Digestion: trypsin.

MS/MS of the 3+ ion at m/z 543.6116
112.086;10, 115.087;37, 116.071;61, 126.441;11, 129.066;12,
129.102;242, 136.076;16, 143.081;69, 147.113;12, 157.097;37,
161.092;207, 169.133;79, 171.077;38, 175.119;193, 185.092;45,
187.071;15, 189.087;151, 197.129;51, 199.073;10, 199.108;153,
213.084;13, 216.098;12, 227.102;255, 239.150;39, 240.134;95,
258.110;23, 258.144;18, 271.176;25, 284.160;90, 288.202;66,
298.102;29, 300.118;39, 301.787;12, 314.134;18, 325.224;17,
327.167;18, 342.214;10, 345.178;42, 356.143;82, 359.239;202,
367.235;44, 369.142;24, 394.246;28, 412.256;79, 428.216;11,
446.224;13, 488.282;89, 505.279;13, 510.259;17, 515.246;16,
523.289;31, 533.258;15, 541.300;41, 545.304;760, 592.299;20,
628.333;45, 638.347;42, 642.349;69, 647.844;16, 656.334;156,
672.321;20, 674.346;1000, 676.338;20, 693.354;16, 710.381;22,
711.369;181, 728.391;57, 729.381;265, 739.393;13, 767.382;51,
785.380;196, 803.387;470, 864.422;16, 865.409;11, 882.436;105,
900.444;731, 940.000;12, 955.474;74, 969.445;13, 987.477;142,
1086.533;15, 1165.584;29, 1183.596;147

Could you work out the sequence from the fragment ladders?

With a charge of 3+, the precursor at m/z 543.6116 amounts to 1627.813 Da as a neutral molecule.

y ladder as read from the C-terminus, with water plus a proton (19.018) as the base:
y1 175.119: +156.101 = R
y2 288.202: +113.083 = L/I
y3 359.239: +71.037 = A
y4 488.282: +129.043 = E
y5 545.304: +57.022 = G
y6 674.346: +129.042 = E
y7 803.387: +129.041 = E
y8 900.444: +97.057 = P
y9 987.477: +87.033 = S
y10 1086.533: +99.056 = V
y11 1183.596: +97.063 = P
Between the last y ion and the whole peptide (MH+): 445.22 = a stretch of undetermined residues

b series (read from the N-terminus; start 1.007, a proton):
b2 189.087: +188.080 = a gap, perhaps G + M, or S + T
b4 446.224: +257.137 = a gap, perhaps E + K, or R + T
b6 642.349: +196.125 = a gap, perhaps P + V
b7 729.381: +87.032 = S
b9 955.474: +226.093 = a gap, perhaps E + P

That gives (188.080 Da)(257.137 Da)PVSPEEGEALR; these steps do not settle the rest. Leu and Ile weigh the same, so both are written L.

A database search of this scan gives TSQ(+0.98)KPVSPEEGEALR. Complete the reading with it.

- TS: calculated 188.080, observed 188.080
- Q(+0.98)K: calculated 257.138, observed 257.137
Its calculated mass is 1627.805 Da, and the precursor gives 1627.813.

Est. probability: 98%
Fragment assignments: 175.119 is y1, 288.202 is y2, 359.239 is y3, 488.282 is y4, 545.304 is y5, 674.346 is y6, 803.387 is y7, 900.444 is y8, 987.477 is y9, 1086.533 is y10, 1183.596 is y11, 592.299 is y11²⁺, 189.087 is b2, 446.224 is b4, 642.349 is b6, 729.381 is b7, 955.474 is b9, 271.176 is y2-NH3, 342.214 is y3-NH3, 656.334 is y6-H2O, 785.380 is y7-H2O, 882.436 is y8-H2O, 1165.584 is y11-H2O, 171.077 is b2-H2O, 300.118 is b3-H2O, 428.216 is b4-H2O, 711.369 is b7-H2O, 161.092 is a2, 157.097 is int. SP-CO, 169.133 is int. PV-CO, 185.092 is int. SP, 187.071 is int. EG, 197.129 is int. PV, 199.108 is int. PE-CO, 227.102 is int. PE, 258.110 is int. GEA, 258.144 is int. Q(+0.98)K, 284.160 is int. PVS, 314.134 is int. SPE, 325.224 is int. KPV, 327.167 is int. SQ(+0.98)K-H2O, 345.178 is int. SQ(+0.98)K, 356.143 is int. PEE, 412.256 is int. KPVS, 510.259 is int. PVSPE, 112.086 is imm R-NH3